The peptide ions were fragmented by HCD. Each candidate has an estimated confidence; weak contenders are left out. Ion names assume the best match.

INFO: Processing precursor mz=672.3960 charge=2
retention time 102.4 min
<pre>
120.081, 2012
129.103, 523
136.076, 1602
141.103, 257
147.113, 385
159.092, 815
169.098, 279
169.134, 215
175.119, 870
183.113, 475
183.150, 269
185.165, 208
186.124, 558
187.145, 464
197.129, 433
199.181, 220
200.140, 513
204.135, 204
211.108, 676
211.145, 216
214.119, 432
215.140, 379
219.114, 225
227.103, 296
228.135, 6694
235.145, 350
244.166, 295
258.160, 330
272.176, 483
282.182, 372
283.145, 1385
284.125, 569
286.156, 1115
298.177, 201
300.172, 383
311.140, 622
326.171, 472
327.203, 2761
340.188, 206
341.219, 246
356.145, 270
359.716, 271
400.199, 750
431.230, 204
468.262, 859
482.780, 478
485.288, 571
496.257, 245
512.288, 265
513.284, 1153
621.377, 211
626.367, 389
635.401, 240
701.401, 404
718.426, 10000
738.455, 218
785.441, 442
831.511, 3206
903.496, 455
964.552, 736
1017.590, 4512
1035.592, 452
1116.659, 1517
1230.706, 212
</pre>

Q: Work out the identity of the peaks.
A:
718.426,y6
228.135,b2
1017.590,y8
831.511,y7
327.203,b3
120.081,imm. F
1116.659,y9
513.284,b4
286.156,VW internal
175.119,y1
159.092,imm. W
400.199,NVW internal
211.108,b2-NH3
485.288,a4
186.124,NV-CO internal
200.140,a2
272.176,WI-CO internal
214.119,NV internal
701.401,y6-NH3
626.367,b5
300.172,WI internal
258.160,VW-CO internal
359.716,y6++
183.150,IP-CO internal
496.257,b4-NH3
211.145,IP internal
1230.706,y10
621.377,y5
431.230,PSVF internal
298.177,IPS internal

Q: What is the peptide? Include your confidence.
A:
- INVWIPSVFLR | secure, 99%

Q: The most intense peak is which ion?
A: mz=718.426; ion=y6; description=the last 6 residues (PSVFLR), charge 1+

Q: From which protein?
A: Sorting nexin-29 (SNX29, Q8TEQ0), residues 658 to 668.